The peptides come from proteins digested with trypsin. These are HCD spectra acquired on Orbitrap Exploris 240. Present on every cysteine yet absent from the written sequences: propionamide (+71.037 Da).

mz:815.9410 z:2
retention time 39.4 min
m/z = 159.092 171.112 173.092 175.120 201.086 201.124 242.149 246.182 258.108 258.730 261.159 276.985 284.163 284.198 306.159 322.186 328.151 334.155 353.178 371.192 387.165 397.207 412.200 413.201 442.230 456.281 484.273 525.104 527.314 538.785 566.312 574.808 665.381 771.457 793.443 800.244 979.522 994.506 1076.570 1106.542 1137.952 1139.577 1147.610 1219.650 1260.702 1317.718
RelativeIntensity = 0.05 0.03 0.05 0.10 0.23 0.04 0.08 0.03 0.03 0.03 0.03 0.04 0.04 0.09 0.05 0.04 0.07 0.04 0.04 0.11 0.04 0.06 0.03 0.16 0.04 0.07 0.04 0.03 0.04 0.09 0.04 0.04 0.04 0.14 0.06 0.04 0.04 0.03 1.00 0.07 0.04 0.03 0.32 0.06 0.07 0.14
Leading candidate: AELGLAPWQVMIFR
Confidence: 99%
Molecular formula: C77H119N19O18S | Calculated mass: 1629.8701 Da | Intensity explained: 70% | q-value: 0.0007 | Peptide ends: one end was not made by the enzyme | Order not shown by the fragments: A1-E2, M11-I12
Peaks accounted for:
* 159.092 = imm. W
* 171.112 = internal-LG
* 173.092 = a2
* 175.120 = y1
* 201.086 = b2
* 242.149 = internal-GLA
* 261.159 = internal-IF
* 284.198 = internal-LGL
* 322.186 = y2
* 353.178 = b4-H2O
* 371.192 = b4
* 412.200 = internal-PWQ
* 456.281 = a5
* 484.273 = b5
* 538.785 = y8++
* 566.312 = y4
* 665.381 = y5
* 793.443 = y6
* 979.522 = y7
* 1076.570 = y8
* 1147.610 = y9
* 1260.702 = y10
* 1317.718 = y11